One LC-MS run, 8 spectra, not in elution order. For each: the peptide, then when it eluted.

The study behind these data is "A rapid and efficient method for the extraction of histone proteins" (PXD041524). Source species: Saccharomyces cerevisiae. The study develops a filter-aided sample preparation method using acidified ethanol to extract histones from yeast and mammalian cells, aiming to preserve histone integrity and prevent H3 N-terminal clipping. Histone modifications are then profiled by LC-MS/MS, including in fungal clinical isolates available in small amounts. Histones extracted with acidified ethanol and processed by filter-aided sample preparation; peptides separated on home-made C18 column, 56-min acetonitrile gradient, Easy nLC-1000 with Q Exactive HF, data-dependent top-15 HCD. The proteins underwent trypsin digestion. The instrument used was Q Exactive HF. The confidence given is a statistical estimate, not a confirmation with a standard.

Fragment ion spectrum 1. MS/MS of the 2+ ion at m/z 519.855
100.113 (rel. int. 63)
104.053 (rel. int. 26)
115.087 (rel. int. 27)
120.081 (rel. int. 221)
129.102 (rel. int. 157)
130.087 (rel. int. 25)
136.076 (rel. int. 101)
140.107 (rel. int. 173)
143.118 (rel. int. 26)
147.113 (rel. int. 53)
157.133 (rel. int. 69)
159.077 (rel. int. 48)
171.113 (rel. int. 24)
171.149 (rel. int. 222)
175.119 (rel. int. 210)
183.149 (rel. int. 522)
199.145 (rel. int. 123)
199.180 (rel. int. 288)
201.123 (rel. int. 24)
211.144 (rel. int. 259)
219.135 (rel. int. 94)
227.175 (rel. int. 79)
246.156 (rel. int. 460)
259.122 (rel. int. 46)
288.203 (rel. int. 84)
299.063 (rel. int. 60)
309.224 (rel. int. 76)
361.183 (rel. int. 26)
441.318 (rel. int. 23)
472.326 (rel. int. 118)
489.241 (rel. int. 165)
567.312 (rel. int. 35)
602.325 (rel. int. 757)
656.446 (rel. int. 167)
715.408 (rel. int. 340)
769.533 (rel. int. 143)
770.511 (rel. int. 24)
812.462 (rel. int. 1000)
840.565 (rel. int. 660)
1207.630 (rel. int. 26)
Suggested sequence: VVALK[Propionyl]K[Propionyl]IR
Confidence: fairly confident
Peak labels:
100.113 (rel. int. 63) [?]
104.053 (rel. int. 26) [?]
115.087 (rel. int. 27) [?]
120.081 (rel. int. 221) [?]
129.102 (rel. int. 157) [?]
130.087 (rel. int. 25) [?]
136.076 (rel. int. 101) [?]
140.107 (rel. int. 173) [?]
143.118 (rel. int. 26) [?]
147.113 (rel. int. 53) [?]
157.133 (rel. int. 69) [?]
159.077 (rel. int. 48) [?]
171.113 (rel. int. 24) [?]
171.149 (rel. int. 222) [a2+]
175.119 (rel. int. 210) [y1+]
183.149 (rel. int. 522) [?]
199.145 (rel. int. 123) [b2+]
199.180 (rel. int. 288) [?]
201.123 (rel. int. 24) [?]
211.144 (rel. int. 259) [?]
219.135 (rel. int. 94) [?]
227.175 (rel. int. 79) [?]
246.156 (rel. int. 460) [?]
259.122 (rel. int. 46) [?]
288.203 (rel. int. 84) [y2+]
299.063 (rel. int. 60) [?]
309.224 (rel. int. 76) [?]
361.183 (rel. int. 26) [?]
441.318 (rel. int. 23) [?]
472.326 (rel. int. 118) [y3+]
489.241 (rel. int. 165) [?]
567.312 (rel. int. 35) [?]
602.325 (rel. int. 757) [?]
656.446 (rel. int. 167) [y4+]
715.408 (rel. int. 340) [?]
769.533 (rel. int. 143) [y5+]
770.511 (rel. int. 24) [?]
812.462 (rel. int. 1000) [?]
840.565 (rel. int. 660) [y6+]
1207.630 (rel. int. 26) [?]
tR = 47.3 min

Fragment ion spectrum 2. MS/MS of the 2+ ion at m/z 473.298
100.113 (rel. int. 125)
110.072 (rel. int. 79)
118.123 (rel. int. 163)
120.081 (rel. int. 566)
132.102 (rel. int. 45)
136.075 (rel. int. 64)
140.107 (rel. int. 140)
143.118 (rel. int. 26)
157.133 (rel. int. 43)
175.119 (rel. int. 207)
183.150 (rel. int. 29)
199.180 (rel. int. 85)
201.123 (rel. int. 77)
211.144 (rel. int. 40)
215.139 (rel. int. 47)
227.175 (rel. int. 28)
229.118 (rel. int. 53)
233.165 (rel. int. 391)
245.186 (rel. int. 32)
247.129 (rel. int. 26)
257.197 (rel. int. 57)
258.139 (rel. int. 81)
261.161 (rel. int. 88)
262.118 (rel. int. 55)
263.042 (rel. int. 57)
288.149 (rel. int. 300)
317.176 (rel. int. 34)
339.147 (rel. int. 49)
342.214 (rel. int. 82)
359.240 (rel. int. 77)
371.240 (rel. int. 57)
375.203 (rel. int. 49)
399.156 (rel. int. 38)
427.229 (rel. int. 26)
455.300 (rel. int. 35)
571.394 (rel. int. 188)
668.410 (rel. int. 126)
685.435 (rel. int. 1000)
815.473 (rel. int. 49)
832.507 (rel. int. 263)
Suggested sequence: LFNVLK[Propionyl]R
Confidence: fairly confident
Peak labels:
100.113 (rel. int. 125) [?]
110.072 (rel. int. 79) [?]
118.123 (rel. int. 163) [?]
120.081 (rel. int. 566) [immonium F]
132.102 (rel. int. 45) [?]
136.075 (rel. int. 64) [?]
140.107 (rel. int. 140) [?]
143.118 (rel. int. 26) [?]
157.133 (rel. int. 43) [?]
175.119 (rel. int. 207) [y1+]
183.150 (rel. int. 29) [?]
199.180 (rel. int. 85) [?]
201.123 (rel. int. 77) [?]
211.144 (rel. int. 40) [?]
215.139 (rel. int. 47) [?]
227.175 (rel. int. 28) [?]
229.118 (rel. int. 53) [?]
233.165 (rel. int. 391) [a2+]
245.186 (rel. int. 32) [?]
247.129 (rel. int. 26) [?]
257.197 (rel. int. 57) [?]
258.139 (rel. int. 81) [?]
261.161 (rel. int. 88) [b2+]
262.118 (rel. int. 55) [internal FN]
263.042 (rel. int. 57) [?]
288.149 (rel. int. 300) [?]
317.176 (rel. int. 34) [?]
339.147 (rel. int. 49) [?]
342.214 (rel. int. 82) [y2-NH3+]
359.240 (rel. int. 77) [y2+]
371.240 (rel. int. 57) [?]
375.203 (rel. int. 49) [b3+]
399.156 (rel. int. 38) [?]
427.229 (rel. int. 26) [?]
455.300 (rel. int. 35) [y3-NH3+]
571.394 (rel. int. 188) [y4+]
668.410 (rel. int. 126) [y5-NH3+]
685.435 (rel. int. 1000) [y5+]
815.473 (rel. int. 49) [y6-NH3+]
832.507 (rel. int. 263) [y6+]
tR = 52.6 min

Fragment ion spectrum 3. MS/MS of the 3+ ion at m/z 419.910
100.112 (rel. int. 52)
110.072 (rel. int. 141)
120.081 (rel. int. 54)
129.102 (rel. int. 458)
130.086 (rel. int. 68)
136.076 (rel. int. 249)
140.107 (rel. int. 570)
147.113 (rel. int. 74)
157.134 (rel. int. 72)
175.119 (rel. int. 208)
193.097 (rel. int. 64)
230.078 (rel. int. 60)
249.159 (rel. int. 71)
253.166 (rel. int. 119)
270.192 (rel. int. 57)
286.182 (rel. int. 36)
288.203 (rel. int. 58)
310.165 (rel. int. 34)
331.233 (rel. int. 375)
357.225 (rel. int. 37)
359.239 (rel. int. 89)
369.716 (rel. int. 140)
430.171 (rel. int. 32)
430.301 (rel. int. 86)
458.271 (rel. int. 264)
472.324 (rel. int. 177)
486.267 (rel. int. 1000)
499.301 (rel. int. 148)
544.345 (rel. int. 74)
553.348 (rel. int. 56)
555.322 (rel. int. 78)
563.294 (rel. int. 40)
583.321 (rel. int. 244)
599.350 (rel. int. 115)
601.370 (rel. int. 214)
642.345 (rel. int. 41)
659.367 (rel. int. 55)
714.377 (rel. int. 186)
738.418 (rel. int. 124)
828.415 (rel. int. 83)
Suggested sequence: LRSEIDNVK[Propionyl]K
Confidence: fairly confident
Peak labels:
100.112 (rel. int. 52) [?]
110.072 (rel. int. 141) [?]
120.081 (rel. int. 54) [?]
129.102 (rel. int. 458) [y1-H2O+]
130.086 (rel. int. 68) [y1-NH3+]
136.076 (rel. int. 249) [?]
140.107 (rel. int. 570) [?]
147.113 (rel. int. 74) [y1+]
157.134 (rel. int. 72) [?]
175.119 (rel. int. 208) [?]
193.097 (rel. int. 64) [?]
230.078 (rel. int. 60) [?]
249.159 (rel. int. 71) [?]
253.166 (rel. int. 119) [b2-NH3+]
270.192 (rel. int. 57) [b2+]
286.182 (rel. int. 36) [?]
288.203 (rel. int. 58) [?]
310.165 (rel. int. 34) [?]
331.233 (rel. int. 375) [y2+]
357.225 (rel. int. 37) [b3+]
359.239 (rel. int. 89) [?]
369.716 (rel. int. 140) [?]
430.171 (rel. int. 32) [?]
430.301 (rel. int. 86) [y3+]
458.271 (rel. int. 264) [a4+]
472.324 (rel. int. 177) [?]
486.267 (rel. int. 1000) [b4+]
499.301 (rel. int. 148) [?]
544.345 (rel. int. 74) [y4+]
553.348 (rel. int. 56) [?]
555.322 (rel. int. 78) [?]
563.294 (rel. int. 40) [?]
583.321 (rel. int. 244) [?]
599.350 (rel. int. 115) [b5+]
601.370 (rel. int. 214) [?]
642.345 (rel. int. 41) [y5-NH3+]
659.367 (rel. int. 55) [y5+]
714.377 (rel. int. 186) [b6+]
738.418 (rel. int. 124) [?]
828.415 (rel. int. 83) [b7+]
tR = 34.0 min

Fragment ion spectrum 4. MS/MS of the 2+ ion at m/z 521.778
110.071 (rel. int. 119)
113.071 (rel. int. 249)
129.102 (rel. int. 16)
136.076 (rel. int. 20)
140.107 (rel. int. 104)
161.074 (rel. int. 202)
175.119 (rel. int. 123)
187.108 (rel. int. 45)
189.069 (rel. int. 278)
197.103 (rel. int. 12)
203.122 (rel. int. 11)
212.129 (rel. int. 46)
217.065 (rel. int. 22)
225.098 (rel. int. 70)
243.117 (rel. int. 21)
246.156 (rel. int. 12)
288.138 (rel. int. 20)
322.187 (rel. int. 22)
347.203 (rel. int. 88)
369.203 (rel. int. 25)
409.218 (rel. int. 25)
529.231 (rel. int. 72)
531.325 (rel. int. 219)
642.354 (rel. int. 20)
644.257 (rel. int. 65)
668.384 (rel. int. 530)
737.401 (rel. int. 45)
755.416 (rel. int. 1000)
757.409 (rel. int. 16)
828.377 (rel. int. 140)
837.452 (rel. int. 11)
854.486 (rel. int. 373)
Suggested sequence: GMVSHK[Propionyl]TAR
Confidence: fairly confident
Peak labels:
110.071 (rel. int. 119) [immonium H]
113.071 (rel. int. 249) [?]
129.102 (rel. int. 16) [?]
136.076 (rel. int. 20) [?]
140.107 (rel. int. 104) [?]
161.074 (rel. int. 202) [a2+]
175.119 (rel. int. 123) [y1+]
187.108 (rel. int. 45) [internal VS]
189.069 (rel. int. 278) [b2+]
197.103 (rel. int. 12) [internal SH-CO]
203.122 (rel. int. 11) [?]
212.129 (rel. int. 46) [?]
217.065 (rel. int. 22) [?]
225.098 (rel. int. 70) [internal SH]
243.117 (rel. int. 21) [?]
246.156 (rel. int. 12) [y2+]
288.138 (rel. int. 20) [b3+]
322.187 (rel. int. 22) [internal HK[Propionyl]]
347.203 (rel. int. 88) [y3+]
369.203 (rel. int. 25) [y6-H2O++]
409.218 (rel. int. 25) [internal SHK[Propionyl]]
529.231 (rel. int. 72) [?]
531.325 (rel. int. 219) [y4+]
642.354 (rel. int. 20) [?]
644.257 (rel. int. 65) [?]
668.384 (rel. int. 530) [y5+]
737.401 (rel. int. 45) [y6-H2O+]
755.416 (rel. int. 1000) [y6+]
757.409 (rel. int. 16) [?]
828.377 (rel. int. 140) [?]
837.452 (rel. int. 11) [y7-NH3+]
854.486 (rel. int. 373) [y7+]
tR = 23.2 min

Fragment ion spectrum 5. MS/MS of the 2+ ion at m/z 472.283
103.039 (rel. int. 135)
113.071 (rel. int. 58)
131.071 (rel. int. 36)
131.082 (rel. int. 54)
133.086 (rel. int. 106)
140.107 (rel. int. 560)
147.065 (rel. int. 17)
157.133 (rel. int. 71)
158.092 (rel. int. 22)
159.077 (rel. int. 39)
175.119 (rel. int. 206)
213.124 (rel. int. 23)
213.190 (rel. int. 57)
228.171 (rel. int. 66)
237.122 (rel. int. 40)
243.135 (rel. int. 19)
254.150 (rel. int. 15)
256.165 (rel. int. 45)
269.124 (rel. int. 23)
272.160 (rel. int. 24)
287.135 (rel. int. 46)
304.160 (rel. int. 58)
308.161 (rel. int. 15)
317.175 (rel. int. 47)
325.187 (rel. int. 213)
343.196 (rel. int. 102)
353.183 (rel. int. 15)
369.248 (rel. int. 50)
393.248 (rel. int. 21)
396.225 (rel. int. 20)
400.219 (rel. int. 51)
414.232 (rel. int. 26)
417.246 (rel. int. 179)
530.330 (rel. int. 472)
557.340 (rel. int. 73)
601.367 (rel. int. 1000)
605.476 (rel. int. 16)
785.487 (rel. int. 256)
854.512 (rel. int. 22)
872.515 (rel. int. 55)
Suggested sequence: ASK[Propionyl]ALIER
Confidence: fairly confident
Peak labels:
103.039 (rel. int. 135) [?]
113.071 (rel. int. 58) [?]
131.071 (rel. int. 36) [?]
131.082 (rel. int. 54) [a2+]
133.086 (rel. int. 106) [?]
140.107 (rel. int. 560) [?]
147.065 (rel. int. 17) [?]
157.133 (rel. int. 71) [?]
158.092 (rel. int. 22) [y1-NH3+]
159.077 (rel. int. 39) [b2+]
175.119 (rel. int. 206) [y1+]
213.124 (rel. int. 23) [?]
213.190 (rel. int. 57) [?]
228.171 (rel. int. 66) [internal K[Propionyl]A-CO]
237.122 (rel. int. 40) [?]
243.135 (rel. int. 19) [internal IE]
254.150 (rel. int. 15) [internal SK[Propionyl]-H2O]
256.165 (rel. int. 45) [internal K[Propionyl]A]
269.124 (rel. int. 23) [?]
272.160 (rel. int. 24) [internal SK[Propionyl]]
287.135 (rel. int. 46) [y2-NH3+]
304.160 (rel. int. 58) [y2+]
308.161 (rel. int. 15) [?]
317.175 (rel. int. 47) [?]
325.187 (rel. int. 213) [b3-H2O+]
343.196 (rel. int. 102) [b3+]
353.183 (rel. int. 15) [?]
369.248 (rel. int. 50) [internal K[Propionyl]AL]
393.248 (rel. int. 21) [y6++]
396.225 (rel. int. 20) [b4-H2O+]
400.219 (rel. int. 51) [y3-NH3+]
414.232 (rel. int. 26) [b4+]
417.246 (rel. int. 179) [y3+]
530.330 (rel. int. 472) [y4+]
557.340 (rel. int. 73) [?]
601.367 (rel. int. 1000) [y5+]
605.476 (rel. int. 16) [?]
785.487 (rel. int. 256) [y6+]
854.512 (rel. int. 22) [y7-H2O+]
872.515 (rel. int. 55) [y7+]
tR = 37.6 min

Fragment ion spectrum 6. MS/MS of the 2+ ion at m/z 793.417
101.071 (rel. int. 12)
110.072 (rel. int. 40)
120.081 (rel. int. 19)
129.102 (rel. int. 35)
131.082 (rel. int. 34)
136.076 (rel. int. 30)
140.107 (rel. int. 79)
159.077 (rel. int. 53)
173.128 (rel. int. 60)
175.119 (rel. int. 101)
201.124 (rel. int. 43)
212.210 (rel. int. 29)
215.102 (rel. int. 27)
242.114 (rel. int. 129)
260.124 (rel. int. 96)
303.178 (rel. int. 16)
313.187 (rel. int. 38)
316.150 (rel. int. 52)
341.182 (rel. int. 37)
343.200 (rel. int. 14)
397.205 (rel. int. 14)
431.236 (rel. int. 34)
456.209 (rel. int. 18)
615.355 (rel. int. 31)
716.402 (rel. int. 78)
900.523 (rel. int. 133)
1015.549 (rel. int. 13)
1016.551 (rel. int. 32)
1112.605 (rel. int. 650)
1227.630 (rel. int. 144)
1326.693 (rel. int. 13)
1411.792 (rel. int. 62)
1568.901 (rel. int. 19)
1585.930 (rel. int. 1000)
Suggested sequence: SATVDPDK[Propionyl]TK[Propionyl]QQR
Confidence: fairly confident
Peak labels:
101.071 (rel. int. 12) [immonium Q]
110.072 (rel. int. 40) [?]
120.081 (rel. int. 19) [?]
129.102 (rel. int. 35) [?]
131.082 (rel. int. 34) [a2+]
136.076 (rel. int. 30) [?]
140.107 (rel. int. 79) [?]
159.077 (rel. int. 53) [b2+]
173.128 (rel. int. 60) [internal TV-CO]
175.119 (rel. int. 101) [y1+]
201.124 (rel. int. 43) [internal TV]
212.210 (rel. int. 29) [?]
215.102 (rel. int. 27) [internal VD]
242.114 (rel. int. 129) [b3-H2O+]
260.124 (rel. int. 96) [b3+]
303.178 (rel. int. 16) [y2+]
313.187 (rel. int. 38) [internal K[Propionyl]Q]
316.150 (rel. int. 52) [internal TVD]
341.182 (rel. int. 37) [b4-H2O+]
343.200 (rel. int. 14) [?]
397.205 (rel. int. 14) [internal PDK[Propionyl]]
431.236 (rel. int. 34) [y3+]
456.209 (rel. int. 18) [b5-H2O+]
615.355 (rel. int. 31) [y4+]
716.402 (rel. int. 78) [y5+]
900.523 (rel. int. 133) [y6+]
1015.549 (rel. int. 13) [y7+]
1016.551 (rel. int. 32) [?]
1112.605 (rel. int. 650) [y8+]
1227.630 (rel. int. 144) [y9+]
1326.693 (rel. int. 13) [y10+]
1411.792 (rel. int. 62) [?]
1568.901 (rel. int. 19) [?]
1585.930 (rel. int. 1000) [?]
tR = 32.2 min

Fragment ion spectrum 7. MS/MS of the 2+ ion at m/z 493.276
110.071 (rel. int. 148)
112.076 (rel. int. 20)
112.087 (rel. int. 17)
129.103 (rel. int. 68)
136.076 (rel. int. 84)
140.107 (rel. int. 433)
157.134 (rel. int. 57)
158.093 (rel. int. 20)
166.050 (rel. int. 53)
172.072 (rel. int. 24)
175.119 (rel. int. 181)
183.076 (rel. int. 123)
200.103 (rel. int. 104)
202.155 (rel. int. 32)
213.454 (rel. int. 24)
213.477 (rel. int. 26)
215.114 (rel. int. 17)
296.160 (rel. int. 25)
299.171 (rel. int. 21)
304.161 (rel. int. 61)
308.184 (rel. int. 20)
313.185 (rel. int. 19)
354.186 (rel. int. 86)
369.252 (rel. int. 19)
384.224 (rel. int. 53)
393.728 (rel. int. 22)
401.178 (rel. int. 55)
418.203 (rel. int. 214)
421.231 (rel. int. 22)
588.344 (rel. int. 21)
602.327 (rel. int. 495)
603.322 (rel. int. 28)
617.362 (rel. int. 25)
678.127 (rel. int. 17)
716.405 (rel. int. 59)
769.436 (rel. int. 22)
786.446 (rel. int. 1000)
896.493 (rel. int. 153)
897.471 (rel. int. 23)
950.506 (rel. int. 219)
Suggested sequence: AQK[Propionyl]K[Propionyl]NER
Confidence: fairly confident
Peak labels:
110.071 (rel. int. 148) [?]
112.076 (rel. int. 20) [?]
112.087 (rel. int. 17) [immonium R-NH3]
129.103 (rel. int. 68) [?]
136.076 (rel. int. 84) [?]
140.107 (rel. int. 433) [?]
157.134 (rel. int. 57) [?]
158.093 (rel. int. 20) [y1-NH3+]
166.050 (rel. int. 53) [?]
172.072 (rel. int. 24) [?]
175.119 (rel. int. 181) [y1+]
183.076 (rel. int. 123) [b2-NH3+]
200.103 (rel. int. 104) [b2+]
202.155 (rel. int. 32) [?]
213.454 (rel. int. 24) [?]
213.477 (rel. int. 26) [?]
215.114 (rel. int. 17) [?]
296.160 (rel. int. 25) [?]
299.171 (rel. int. 21) [internal K[Propionyl]N]
304.161 (rel. int. 61) [y2+]
308.184 (rel. int. 20) [?]
313.185 (rel. int. 19) [internal QK[Propionyl]]
354.186 (rel. int. 86) [?]
369.252 (rel. int. 19) [internal K[Propionyl]K[Propionyl]]
384.224 (rel. int. 53) [b3+]
393.728 (rel. int. 22) [y5++]
401.178 (rel. int. 55) [y3-NH3+]
418.203 (rel. int. 214) [y3+]
421.231 (rel. int. 22) [?]
588.344 (rel. int. 21) [?]
602.327 (rel. int. 495) [y4+]
603.322 (rel. int. 28) [?]
617.362 (rel. int. 25) [?]
678.127 (rel. int. 17) [?]
716.405 (rel. int. 59) [?]
769.436 (rel. int. 22) [?]
786.446 (rel. int. 1000) [y5+]
896.493 (rel. int. 153) [y6-H2O+]
897.471 (rel. int. 23) [y6-NH3+]
950.506 (rel. int. 219) [?]
tR = 20.6 min

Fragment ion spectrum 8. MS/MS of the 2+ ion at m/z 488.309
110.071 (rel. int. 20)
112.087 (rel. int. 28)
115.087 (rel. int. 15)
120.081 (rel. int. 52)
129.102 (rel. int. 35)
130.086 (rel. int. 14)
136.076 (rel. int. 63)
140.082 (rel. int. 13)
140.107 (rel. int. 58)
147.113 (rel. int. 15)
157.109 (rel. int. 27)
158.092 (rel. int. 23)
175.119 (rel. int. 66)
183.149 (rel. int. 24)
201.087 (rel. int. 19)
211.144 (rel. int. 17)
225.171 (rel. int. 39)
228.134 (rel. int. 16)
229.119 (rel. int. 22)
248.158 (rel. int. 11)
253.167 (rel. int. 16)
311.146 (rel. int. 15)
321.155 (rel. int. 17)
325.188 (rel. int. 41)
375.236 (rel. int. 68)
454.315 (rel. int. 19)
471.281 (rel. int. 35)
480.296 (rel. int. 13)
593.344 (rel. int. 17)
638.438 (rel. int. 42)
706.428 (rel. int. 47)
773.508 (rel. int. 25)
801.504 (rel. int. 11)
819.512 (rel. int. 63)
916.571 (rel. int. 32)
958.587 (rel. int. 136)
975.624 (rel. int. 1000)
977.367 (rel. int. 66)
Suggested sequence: RLLAK[Propionyl]YR
Confidence: fairly confident
Peak labels:
110.071 (rel. int. 20) [?]
112.087 (rel. int. 28) [immonium R-NH3]
115.087 (rel. int. 15) [?]
120.081 (rel. int. 52) [?]
129.102 (rel. int. 35) [?]
130.086 (rel. int. 14) [?]
136.076 (rel. int. 63) [immonium Y]
140.082 (rel. int. 13) [?]
140.107 (rel. int. 58) [?]
147.113 (rel. int. 15) [?]
157.109 (rel. int. 27) [y1-H2O+]
158.092 (rel. int. 23) [y1-NH3+]
175.119 (rel. int. 66) [y1+]
183.149 (rel. int. 24) [?]
201.087 (rel. int. 19) [?]
211.144 (rel. int. 17) [?]
225.171 (rel. int. 39) [?]
228.134 (rel. int. 16) [?]
229.119 (rel. int. 22) [?]
248.158 (rel. int. 11) [?]
253.167 (rel. int. 16) [b2-NH3+]
311.146 (rel. int. 15) [?]
321.155 (rel. int. 17) [y2-NH3+]
325.188 (rel. int. 41) [?]
375.236 (rel. int. 68) [?]
454.315 (rel. int. 19) [b4+]
471.281 (rel. int. 35) [?]
480.296 (rel. int. 13) [?]
593.344 (rel. int. 17) [y4+]
638.438 (rel. int. 42) [b5+]
706.428 (rel. int. 47) [y5+]
773.508 (rel. int. 25) [a6+]
801.504 (rel. int. 11) [b6+]
819.512 (rel. int. 63) [y6+]
916.571 (rel. int. 32) [?]
958.587 (rel. int. 136) [?]
975.624 (rel. int. 1000) [?]
977.367 (rel. int. 66) [?]
tR = 37.8 min